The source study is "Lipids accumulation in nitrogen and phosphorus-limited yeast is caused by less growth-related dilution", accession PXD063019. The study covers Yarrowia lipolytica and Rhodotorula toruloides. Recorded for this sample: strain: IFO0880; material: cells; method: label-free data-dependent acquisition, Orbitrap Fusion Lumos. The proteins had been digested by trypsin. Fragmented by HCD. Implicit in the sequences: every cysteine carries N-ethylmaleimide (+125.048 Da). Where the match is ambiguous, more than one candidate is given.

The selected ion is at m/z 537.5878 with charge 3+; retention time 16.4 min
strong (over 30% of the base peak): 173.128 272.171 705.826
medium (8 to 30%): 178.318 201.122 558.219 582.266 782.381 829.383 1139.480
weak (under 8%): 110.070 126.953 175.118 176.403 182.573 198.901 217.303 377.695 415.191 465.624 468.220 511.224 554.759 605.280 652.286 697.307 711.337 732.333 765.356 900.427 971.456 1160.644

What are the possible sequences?
SLNSTHAAPGSSNDPR (0.99)

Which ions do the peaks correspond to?
175.118: y(1)
272.171: y(2)
732.333: y(7)
829.383: y(8)
415.191: y(8)++
900.427: y(9)
971.456: y(10)
554.759: y(11)++
605.280: y(12)++
705.826: y(14)++
201.122: b(2)
711.337: b(7)
782.381: b(8)
697.307: y(14)-NH3++
765.356: b(8)-NH3
173.128: a(2)
558.219: int PGSSND
110.070: imm. H

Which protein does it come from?
GTPase activating protein (AAT19DRAFT_10181, A0A2T0A022, Rhodotorula toruloides), residues 62 to 77 (not unique: other genes encoding it, 2).

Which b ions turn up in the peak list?
b2, b7 and b8.

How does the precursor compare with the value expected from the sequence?
The error is -1.8 ppm, given a calculated m/z of 537.5888.

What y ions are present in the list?
y1, y2, y7, y8, y9, y10, y11, y12 and y14.